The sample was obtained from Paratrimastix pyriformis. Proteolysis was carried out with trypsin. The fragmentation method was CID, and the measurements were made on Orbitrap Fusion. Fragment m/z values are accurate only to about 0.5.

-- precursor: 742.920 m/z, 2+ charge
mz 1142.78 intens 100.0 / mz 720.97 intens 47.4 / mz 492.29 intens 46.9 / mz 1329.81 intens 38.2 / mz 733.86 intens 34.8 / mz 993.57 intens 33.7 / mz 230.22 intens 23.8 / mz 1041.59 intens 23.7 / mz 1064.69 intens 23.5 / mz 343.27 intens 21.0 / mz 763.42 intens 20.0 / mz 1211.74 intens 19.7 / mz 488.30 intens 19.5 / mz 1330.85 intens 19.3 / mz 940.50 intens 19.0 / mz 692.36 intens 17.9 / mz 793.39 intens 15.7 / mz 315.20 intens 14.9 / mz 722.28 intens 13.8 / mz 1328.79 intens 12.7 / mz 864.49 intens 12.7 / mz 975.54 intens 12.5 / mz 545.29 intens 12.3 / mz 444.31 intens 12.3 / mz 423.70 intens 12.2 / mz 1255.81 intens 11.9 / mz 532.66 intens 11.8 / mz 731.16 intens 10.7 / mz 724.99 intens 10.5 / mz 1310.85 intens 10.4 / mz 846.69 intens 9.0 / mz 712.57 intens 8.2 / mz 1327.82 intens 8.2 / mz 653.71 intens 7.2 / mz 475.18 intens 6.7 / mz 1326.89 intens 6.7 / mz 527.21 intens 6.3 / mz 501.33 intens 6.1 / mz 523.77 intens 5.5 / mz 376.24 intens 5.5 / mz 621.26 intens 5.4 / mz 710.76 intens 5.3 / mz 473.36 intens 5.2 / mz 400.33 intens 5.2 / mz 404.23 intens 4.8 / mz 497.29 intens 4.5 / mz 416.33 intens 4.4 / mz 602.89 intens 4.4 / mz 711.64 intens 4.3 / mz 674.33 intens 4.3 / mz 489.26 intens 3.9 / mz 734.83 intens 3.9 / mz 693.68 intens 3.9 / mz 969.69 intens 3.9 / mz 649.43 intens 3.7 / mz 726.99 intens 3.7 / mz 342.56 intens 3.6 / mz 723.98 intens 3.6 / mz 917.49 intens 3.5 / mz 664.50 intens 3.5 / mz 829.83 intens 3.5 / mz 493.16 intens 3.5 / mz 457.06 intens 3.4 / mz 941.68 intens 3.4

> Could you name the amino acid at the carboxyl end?
R (arginine).

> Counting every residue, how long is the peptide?
Number of residues: 11.

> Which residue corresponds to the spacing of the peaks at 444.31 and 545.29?
The spacing of 100.98 matches threonine (T), whose residue mass is 101.05.

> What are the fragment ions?
492.29 = y4+; 621.26 = y5+ +E; 722.28 = y6+ +T; 793.39 = y7+ +A; 940.50 = y8+ +F; 1041.59 = y9+ +T; 1142.78 = y10+ +T; 343.27 = b1+ +[TMT6plex]-I; 444.31 = b2+ +T; 545.29 = b3+ +T; 692.36 = b4+ +F; 763.42 = b5+ +A; 864.49 = b6+ +T; 993.57 = b7+ +E; 1064.69 = b8+ +A; 1211.74 = b9+ +F; 1310.85 = b10+ +V; 404.23 = y3-NH3+; 475.18 = y4-NH3+; 527.21 = b3-H2O+; 674.33 = b4-H2O+; 975.54 = b7-H2O+; 315.20 = a1+; 416.33 = a2+; 664.50 = a4+; 733.86 = precursor-H2O++; 493.16 = y4+ 13C; 941.68 = y8+ 13C

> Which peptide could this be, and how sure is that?
[TMT6plex]-ITTFATEAFVR (prob. 99%)

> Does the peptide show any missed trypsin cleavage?
Zero missed sites.

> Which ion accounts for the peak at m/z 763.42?
m/z 763.42 corresponds to b5+, i.e. the first 5 residues (ITTFA), charge 1+.

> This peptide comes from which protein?
Histidine ammonia-lyase (PAPYR_117, A0ABQ8UWS1), residues 209 to 219.